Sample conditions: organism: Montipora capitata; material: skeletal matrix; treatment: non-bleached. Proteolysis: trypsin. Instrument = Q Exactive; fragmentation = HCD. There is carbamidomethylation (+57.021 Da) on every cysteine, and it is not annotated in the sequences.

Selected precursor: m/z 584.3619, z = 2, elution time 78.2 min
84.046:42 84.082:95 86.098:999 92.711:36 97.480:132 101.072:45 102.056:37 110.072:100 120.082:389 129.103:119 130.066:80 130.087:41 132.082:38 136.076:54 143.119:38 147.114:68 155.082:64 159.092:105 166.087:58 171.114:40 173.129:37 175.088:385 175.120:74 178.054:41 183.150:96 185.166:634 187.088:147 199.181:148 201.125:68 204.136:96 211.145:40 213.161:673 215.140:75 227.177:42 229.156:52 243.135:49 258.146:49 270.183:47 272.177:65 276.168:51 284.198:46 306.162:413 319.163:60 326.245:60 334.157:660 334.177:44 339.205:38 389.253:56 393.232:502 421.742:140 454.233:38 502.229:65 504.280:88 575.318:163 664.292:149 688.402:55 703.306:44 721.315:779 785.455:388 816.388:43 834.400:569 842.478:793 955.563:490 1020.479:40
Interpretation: VLLGPIADITR
P(correct): 99%
Formula: C53H94N14O15
Error: +5.9 ppm
Intensity explained: 52%
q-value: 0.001
Precursor neutral mass: 1166.709 Da
Order not fixed by the main ion series: V1-L2
Identified fragments:
175.12  y1
276.17  y2
389.25  y3
504.28  y4
575.32  y5
688.40  y6
785.46  y7
393.23  y7++
842.48  y8
421.74  y8++
955.56  y9
213.16  b2
326.25  b3
185.17  a2
143.12  internal LG-CO
155.08  internal GP
171.11  internal LG
183.15  internal PI-CO
199.18  internal LL-CO
211.15  internal PI
215.14  internal IT
227.18  internal LL
284.20  internal LLG
339.21  internal GPIA
86.10  L/I immonium